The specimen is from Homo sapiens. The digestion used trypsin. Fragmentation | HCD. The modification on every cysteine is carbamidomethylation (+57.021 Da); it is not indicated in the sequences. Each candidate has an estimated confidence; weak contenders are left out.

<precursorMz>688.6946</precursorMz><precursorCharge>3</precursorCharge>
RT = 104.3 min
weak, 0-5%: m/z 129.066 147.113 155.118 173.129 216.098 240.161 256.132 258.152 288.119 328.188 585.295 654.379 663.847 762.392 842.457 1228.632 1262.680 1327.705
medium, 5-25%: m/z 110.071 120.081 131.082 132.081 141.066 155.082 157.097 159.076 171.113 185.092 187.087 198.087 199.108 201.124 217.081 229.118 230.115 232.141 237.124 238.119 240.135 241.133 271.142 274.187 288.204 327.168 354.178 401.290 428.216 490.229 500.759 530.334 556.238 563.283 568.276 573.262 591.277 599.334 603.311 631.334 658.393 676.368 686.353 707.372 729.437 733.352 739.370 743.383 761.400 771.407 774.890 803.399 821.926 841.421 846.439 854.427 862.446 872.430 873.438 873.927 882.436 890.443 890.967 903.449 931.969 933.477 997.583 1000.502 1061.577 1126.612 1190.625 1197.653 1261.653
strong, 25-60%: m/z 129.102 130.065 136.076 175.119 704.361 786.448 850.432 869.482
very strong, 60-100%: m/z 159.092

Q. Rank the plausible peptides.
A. GVNLPGAQVDLPGLSEQDVR (confident)

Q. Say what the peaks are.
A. 129.10 a2 | 157.10 b2 | 175.12 y1 | 271.14 b3 | 274.19 y2 | 500.76 y9(2+) | 733.35 y6 | 846.44 y7 | 903.45 y8 | 933.48 b10-H2O | 1000.50 y9 | 1228.63 y11 | 1327.71 y12

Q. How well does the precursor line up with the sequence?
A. The m/z should be 688.6955 in theory, so the error is -1.3 ppm.